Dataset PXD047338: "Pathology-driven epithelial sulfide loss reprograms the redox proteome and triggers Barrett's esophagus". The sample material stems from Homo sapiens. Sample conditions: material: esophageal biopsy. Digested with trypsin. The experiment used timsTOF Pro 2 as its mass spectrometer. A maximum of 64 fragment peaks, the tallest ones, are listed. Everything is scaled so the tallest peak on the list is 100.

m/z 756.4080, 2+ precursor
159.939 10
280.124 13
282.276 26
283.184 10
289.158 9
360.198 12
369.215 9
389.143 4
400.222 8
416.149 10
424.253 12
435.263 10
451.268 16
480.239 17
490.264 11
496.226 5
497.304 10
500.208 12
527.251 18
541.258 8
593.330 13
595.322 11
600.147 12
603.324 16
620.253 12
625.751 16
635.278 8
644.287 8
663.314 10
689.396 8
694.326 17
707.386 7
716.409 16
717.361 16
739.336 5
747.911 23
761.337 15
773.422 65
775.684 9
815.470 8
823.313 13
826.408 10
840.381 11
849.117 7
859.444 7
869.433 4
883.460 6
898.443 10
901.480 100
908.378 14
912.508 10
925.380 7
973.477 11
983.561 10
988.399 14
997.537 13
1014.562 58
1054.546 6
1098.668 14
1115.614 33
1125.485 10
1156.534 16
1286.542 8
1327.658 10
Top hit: [Gln->pyro-Glu]-QSVVTLQGSAVVANR [99%]
Theoretical neutral mass: 1510.8104 Da; Precursor mass error: -5.9 ppm; Matched intensity: 38%; Organism: Homo sapiens; Stretches of unproven order: Q1-V4, A10-V12, N14-R15
Marked peaks: 289.158 is y2; 360.198 is y3; 716.409 is y7; 773.422 is y8; 901.480 is y9; 1014.562 is y10; 1115.614 is y11; 883.460 is b9; 997.537 is y10-NH3; 280.124 is b3-H2O; 480.239 is b5-H2O; 593.330 is b6-H2O